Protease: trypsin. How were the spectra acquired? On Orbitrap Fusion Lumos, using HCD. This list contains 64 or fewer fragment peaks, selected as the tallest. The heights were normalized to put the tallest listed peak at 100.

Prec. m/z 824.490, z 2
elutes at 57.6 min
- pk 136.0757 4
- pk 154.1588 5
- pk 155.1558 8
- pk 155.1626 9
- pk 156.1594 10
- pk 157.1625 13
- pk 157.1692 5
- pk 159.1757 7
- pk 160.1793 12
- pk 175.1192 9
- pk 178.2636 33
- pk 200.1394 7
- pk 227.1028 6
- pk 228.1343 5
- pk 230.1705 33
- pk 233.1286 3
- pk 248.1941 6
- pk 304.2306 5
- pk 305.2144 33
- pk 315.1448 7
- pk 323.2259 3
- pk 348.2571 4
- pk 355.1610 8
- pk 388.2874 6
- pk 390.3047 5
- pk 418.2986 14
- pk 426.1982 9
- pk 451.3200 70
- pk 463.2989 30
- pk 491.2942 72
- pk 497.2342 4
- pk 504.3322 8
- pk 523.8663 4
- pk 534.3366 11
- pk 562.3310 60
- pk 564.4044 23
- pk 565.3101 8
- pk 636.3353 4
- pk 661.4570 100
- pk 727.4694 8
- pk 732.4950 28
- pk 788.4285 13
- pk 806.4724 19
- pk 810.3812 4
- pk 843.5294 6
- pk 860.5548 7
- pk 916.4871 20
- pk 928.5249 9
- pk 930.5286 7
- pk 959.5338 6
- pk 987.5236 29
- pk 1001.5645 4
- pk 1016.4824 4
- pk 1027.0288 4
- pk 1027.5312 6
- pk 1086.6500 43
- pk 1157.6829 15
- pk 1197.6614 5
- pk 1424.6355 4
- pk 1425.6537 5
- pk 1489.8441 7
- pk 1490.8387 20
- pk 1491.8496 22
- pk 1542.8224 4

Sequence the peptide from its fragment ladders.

The neutral mass is 1646.965 Da for the 2+ precursor at m/z 824.490.

y ladder from the C-terminus, baseline water + proton = 19.018:
y1 451.3200: +432.3022 = K(+304.21)
y2 564.4044: +113.0844 = L/I
y3 661.4570: +97.0526 = P
y4 732.4950: +71.0380 = A
y5 860.5548: +128.0598 = Q
y7 1086.6500: +226.0952 = tentatively E + P, order unknown
y8 1157.6829: +71.0329 = A
Between the last y ion and the whole peptide (MH+): 490.29 = W with the terminal +304.21

b ladder from the N-terminus, baseline proton = 1.007:
b1 491.2942: +490.2869 = W with the terminal +304.21
b2 562.3310: +71.0368 = A
b4 788.4285: +226.0975 = tentatively E + P, order unknown
b5 916.4871: +128.0586 = Q
b6 987.5236: +71.0365 = A
b8 1197.6614: +210.1378 = tentatively L/I + P, order unknown
Step from the last b ion to MH+ less water: 432.30 = K(+304.21)

Result: [+304.2071]-WA[226.0975]QAPLK[+304.2071], incomplete where a mass is shown. L stands for leucine or isoleucine, which have the same mass.

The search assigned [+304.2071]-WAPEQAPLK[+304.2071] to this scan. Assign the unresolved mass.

226.0975 = PE (calculated 226.095)
The peptide's calculated mass is 1646.964 Da.

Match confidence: 99%
Fragment matches:
451.3200,y1
564.4044,y2
661.4570,y3
732.4950,y4
860.5548,y5
1086.6500,y7
1157.6829,y8
491.2942,b1
562.3310,b2
788.4285,b4
916.4871,b5
987.5236,b6
1197.6614,b8
843.5294,y5-NH3
463.2989,a1
534.3366,a2
959.5338,a6
227.1028,PE internal
355.1610,PEQ internal
426.1982,APEQ internal
636.3353,PEQAPL internal
305.2144,intact tag